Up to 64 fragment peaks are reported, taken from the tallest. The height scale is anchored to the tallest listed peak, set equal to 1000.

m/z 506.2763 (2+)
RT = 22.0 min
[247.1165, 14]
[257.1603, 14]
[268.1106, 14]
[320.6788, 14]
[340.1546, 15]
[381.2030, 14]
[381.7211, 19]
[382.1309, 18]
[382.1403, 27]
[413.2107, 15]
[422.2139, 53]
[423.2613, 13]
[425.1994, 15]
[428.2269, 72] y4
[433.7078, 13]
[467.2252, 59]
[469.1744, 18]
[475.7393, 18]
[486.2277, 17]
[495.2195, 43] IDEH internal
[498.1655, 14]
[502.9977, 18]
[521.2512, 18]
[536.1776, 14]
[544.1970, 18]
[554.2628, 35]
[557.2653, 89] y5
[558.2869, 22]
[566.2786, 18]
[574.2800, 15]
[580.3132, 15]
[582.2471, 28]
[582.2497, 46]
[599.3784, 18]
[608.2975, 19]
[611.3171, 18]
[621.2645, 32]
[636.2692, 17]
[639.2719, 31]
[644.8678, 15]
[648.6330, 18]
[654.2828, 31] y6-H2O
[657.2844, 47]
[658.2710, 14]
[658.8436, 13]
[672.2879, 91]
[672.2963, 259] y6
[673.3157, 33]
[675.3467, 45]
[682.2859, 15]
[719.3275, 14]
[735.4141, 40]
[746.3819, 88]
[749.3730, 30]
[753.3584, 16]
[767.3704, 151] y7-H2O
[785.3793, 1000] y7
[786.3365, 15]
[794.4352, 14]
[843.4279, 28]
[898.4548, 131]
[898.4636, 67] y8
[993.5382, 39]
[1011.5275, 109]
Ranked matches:
  IIIDEHSGK (prob. 99%)
Chemical formula: C44H74N12O15 | Calculated monoisotopic mass: 1010.5397 Da | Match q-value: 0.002 | Protein match: Zinc ribbon domain protein (D1631_13110, A0A3M7TI79) | Taxon: Chryseobacterium nematophagum | Order not fixed by the main ion series: H6-K9

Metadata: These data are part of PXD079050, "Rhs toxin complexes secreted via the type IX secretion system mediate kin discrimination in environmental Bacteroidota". Species sampled: Chryseobacterium nematophagum. Protease used: trypsin. Acquired on timsTOF HT.